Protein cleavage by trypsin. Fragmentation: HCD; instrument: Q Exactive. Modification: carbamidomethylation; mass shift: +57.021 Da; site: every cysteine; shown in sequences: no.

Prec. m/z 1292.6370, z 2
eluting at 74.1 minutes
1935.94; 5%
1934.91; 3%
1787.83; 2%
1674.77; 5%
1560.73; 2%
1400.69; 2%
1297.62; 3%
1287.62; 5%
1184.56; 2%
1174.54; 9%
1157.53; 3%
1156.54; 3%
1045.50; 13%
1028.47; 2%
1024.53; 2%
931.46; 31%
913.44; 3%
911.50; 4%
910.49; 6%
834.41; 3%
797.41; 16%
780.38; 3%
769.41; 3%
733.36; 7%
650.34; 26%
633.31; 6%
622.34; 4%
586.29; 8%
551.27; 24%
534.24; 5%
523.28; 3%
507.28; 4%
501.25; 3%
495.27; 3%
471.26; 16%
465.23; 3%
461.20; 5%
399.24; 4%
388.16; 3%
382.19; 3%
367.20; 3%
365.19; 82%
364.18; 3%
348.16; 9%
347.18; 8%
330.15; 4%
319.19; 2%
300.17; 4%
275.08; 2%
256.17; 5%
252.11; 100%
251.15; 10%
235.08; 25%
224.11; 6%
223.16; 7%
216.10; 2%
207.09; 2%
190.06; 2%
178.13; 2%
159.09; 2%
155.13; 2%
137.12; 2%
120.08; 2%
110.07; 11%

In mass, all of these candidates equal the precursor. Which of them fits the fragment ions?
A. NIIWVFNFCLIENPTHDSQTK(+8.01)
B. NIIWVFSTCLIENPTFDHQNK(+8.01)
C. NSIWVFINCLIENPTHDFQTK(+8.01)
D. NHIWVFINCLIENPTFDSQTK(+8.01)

Best fit: D
In terms of matched b and y ions, the counts are 4 for A, 2 for B, 3 for C and 20 for D.

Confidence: 99%
Interpreted peaks: y1+ 155.13, y2+ 256.17, y4+ 471.26, y5+ 586.29, y6+ 733.36, y7+ 834.41, y8+ 931.46, y9+ 1045.50, y10+ 1174.54, y11+ 1287.62, y13+ 1560.73, y14+ 1674.77, b2+ 252.11, b3+ 365.19, b4+ 551.27, b5+ 650.34, b6+ 797.41, b7+ 910.49, b8+ 1024.53, b9+ 1184.56, y1-H2O+ 137.12, y3-NH3+ 367.20, y8-H2O+ 913.44, y9-NH3+ 1028.47, y10-H2O+ 1156.54, y10-NH3+ 1157.53, b2-NH3+ 235.08, b3-H2O+ 347.18, b3-NH3+ 348.16, b4-NH3+ 534.24, b5-NH3+ 633.31, b6-NH3+ 780.38, a2+ 224.11, a4+ 523.28, a5+ 622.34, a6+ 769.41, int SQ 216.10, int HI-CO 223.16, int HI 251.15, int NC 275.08, int IW 300.17, int INC 388.16, int IWV 399.24, int PTFD 461.20, int INCL 501.25, H immonium 110.07, F immonium 120.08, W immonium 159.09